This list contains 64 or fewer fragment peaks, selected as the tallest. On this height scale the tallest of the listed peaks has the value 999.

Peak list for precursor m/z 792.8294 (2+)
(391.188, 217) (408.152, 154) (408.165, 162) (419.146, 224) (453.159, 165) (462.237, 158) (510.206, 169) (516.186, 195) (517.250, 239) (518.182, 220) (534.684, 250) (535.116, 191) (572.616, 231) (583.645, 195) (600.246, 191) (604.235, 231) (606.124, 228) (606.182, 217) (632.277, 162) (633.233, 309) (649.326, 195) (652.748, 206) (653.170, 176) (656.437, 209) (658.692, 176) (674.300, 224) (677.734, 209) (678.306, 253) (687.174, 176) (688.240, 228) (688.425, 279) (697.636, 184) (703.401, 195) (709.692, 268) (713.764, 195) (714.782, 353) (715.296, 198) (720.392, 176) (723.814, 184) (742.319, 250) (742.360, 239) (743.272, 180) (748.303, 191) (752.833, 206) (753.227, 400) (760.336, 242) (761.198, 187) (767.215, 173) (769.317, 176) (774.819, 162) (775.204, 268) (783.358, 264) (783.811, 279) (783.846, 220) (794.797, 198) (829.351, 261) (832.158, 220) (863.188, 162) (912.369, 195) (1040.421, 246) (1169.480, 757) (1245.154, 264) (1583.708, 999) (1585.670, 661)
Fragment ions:
y3: 391.188
y4: 462.237
b6: 632.277
y6: 678.306
y12^2: 714.782
b7-H2O: 742.319
b7: 760.336
y9: 1040.421
y10: 1169.480
Suggested sequence: GVQMESQM(ox)TDASER (confidence 99%)
Calculated mass: 1583.6556 Da
Error: -7.1 ppm
Bond coverage: 8 of 13
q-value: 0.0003
Protein match: Complement C1q-like protein 2 (C1QL2, B5X7J5)

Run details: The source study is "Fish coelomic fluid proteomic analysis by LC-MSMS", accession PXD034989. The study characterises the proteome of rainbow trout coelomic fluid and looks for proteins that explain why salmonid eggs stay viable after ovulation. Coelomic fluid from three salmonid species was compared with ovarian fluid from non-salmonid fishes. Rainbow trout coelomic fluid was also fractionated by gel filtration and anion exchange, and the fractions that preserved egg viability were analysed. Protease: trypsin. Mass spectrometer: timsTOF Pro.